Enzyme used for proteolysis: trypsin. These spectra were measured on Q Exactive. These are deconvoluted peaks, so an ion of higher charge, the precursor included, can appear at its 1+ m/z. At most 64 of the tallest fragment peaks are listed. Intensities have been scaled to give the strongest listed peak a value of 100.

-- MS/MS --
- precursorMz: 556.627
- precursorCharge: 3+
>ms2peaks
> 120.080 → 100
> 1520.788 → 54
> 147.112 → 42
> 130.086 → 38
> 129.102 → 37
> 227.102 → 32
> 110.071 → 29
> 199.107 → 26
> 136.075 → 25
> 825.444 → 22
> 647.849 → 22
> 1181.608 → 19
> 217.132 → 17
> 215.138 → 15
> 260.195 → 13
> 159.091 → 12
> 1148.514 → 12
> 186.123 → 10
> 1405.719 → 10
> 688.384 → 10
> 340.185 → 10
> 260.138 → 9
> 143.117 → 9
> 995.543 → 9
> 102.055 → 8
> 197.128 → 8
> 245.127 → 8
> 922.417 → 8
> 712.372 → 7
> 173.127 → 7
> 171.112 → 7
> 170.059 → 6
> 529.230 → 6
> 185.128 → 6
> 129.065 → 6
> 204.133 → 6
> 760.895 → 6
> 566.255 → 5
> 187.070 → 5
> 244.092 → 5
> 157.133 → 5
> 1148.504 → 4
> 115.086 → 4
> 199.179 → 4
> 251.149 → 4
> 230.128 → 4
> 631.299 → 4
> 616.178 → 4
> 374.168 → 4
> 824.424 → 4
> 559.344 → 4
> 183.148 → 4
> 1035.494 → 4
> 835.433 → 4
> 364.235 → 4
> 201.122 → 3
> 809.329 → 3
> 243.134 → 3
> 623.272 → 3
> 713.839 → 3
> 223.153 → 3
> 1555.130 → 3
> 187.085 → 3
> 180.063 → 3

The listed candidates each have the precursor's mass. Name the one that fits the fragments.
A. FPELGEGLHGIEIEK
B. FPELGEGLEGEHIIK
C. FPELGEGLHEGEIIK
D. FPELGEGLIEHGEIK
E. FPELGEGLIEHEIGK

C, peptide FPELGEGLHEGEIIK. Matched b and y fragment ions: 11 for A, 11 for B, 13 for C, 11 for D and 11 for E.

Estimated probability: 99%
What each peak is:
- imm E, 102.055
- imm H, 110.071
- imm F, 120.080
- y1-H2O, 129.102
- y1-NH3, 130.086
- internal LG-CO, 143.117
- y1, 147.112
- internal LG, 171.112
- internal GE, 187.070
- internal PE-CO, 199.107
- internal EL-CO, 215.138
- a2, 217.132
- internal LH-CO, 223.153
- internal PE, 227.102
- internal EL, 243.134
- internal GEG, 244.092
- b2, 245.127
- internal LH, 251.149
- y2, 260.195
- internal PEL, 340.185
- b3, 374.168
- y5, 559.344
- y12(2+), 647.849
- y6, 688.384
- y13(2+), 712.372
- y14(2+), 760.895
- y7, 825.444
- y9, 995.543
- y11, 1181.608
- y13-H2O, 1405.719
- y14, 1520.788